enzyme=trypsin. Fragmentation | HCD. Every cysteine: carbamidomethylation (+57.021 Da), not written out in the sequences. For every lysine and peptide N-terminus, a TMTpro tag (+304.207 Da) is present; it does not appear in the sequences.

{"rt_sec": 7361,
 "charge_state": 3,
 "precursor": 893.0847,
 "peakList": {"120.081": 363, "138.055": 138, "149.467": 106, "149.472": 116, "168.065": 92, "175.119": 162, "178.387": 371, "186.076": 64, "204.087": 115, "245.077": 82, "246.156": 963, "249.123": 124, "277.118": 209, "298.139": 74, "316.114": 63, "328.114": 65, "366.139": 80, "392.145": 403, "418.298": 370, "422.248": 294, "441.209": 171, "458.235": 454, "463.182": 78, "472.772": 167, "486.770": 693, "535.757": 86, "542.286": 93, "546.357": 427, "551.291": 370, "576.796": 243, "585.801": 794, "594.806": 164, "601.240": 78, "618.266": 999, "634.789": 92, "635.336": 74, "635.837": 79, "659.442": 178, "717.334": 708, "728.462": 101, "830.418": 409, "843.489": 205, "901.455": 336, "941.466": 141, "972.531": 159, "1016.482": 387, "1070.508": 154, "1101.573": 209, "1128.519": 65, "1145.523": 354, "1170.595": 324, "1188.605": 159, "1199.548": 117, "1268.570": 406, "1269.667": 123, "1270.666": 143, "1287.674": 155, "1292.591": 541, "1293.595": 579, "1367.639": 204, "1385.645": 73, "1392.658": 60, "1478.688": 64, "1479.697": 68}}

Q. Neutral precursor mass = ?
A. Take the m/z, subtract 1.00728, multiply what remains by 3, and you get 2676.232 Da.

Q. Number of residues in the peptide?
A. Its length is 20 residues.

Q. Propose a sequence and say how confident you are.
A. {"LQLS(ph)DEESVFEDALVCPDAR": "confident"}

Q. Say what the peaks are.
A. 175.119 -> y1 | 246.156 -> y2 | 458.235 -> y4 | 618.266 -> y5 | 717.334 -> y6 | 830.418 -> y7 | 901.455 -> y8 | 1016.482 -> y9 | 1145.523 -> y10 | 1292.591 -> y11 | 1478.688 -> y13 | 418.298 -> b1 | 546.357 -> b2 | 659.442 -> b3 | 941.466 -> b5 | 1070.508 -> b6 | 1199.548 -> b7 | 1385.645 -> b9 | 441.209 -> y4-17 | 601.240 -> y5-17 | 728.462 -> b4-98 | 843.489 -> b5-98 | 972.531 -> b6-98 | 1101.573 -> b7-98 | 1188.605 -> b8-98 | 1268.570 -> b8-18 | 1287.674 -> b9-98 | 1367.639 -> b9-18 | 245.077 -> DE internal | 249.123 -> FE-28 internal | 277.118 -> FE internal | 316.114 -> EDA internal | 392.145 -> FED internal | 463.182 -> FEDA internal | 120.081 -> F immonium | 1293.595 -> y11 13C | 1479.697 -> y13 13C